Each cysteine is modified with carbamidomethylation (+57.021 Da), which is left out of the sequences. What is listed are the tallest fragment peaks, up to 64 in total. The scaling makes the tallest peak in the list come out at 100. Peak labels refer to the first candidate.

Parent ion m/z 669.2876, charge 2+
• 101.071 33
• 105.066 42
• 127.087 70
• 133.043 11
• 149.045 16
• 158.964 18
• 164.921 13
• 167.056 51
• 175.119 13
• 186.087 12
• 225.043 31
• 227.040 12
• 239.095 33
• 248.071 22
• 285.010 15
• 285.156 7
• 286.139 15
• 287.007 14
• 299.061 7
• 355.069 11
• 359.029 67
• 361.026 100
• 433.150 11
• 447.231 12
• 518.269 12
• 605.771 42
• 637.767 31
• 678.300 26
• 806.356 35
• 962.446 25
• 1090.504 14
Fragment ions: imm(Q) 101.071; imm(C(cam)) 133.043; y1 175.119; b2 248.071; internal-QGV 285.156; b4 433.150; y4 447.231; y5 518.269; y6 678.300; y7 806.356; y9 962.446; y10 1090.504
Candidates:
#1 SCQGVQCASGQR, 0.99
Molecular formula: C49H84N20O20S2 | Monoisotopic mass: 1336.5612 Da | Mass error: -0.4 ppm | Intensity explained: 27% | Bonds covered: 8 of 11 | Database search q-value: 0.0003 | Neutral mass: 1336.561 Da | Peptide ends: one end was not made by the enzyme | Residues whose order the peaks leave open: S1-C2, S9-Q11

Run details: The analysed material came from Rattus norvegicus. The study defines the protein composition of scent marks deposited by female rats and compares it with voided urine and clitoral gland extracts to identify the tissue origin of scent proteins. Samples come from Brown Norway and Wistar Han laboratory females and from wild-caught females, and were analysed by label-free quantitative proteomics. The sample: method: nanoLC-MS/MS, data-dependent acquisition, label-free. Digested with trypsin.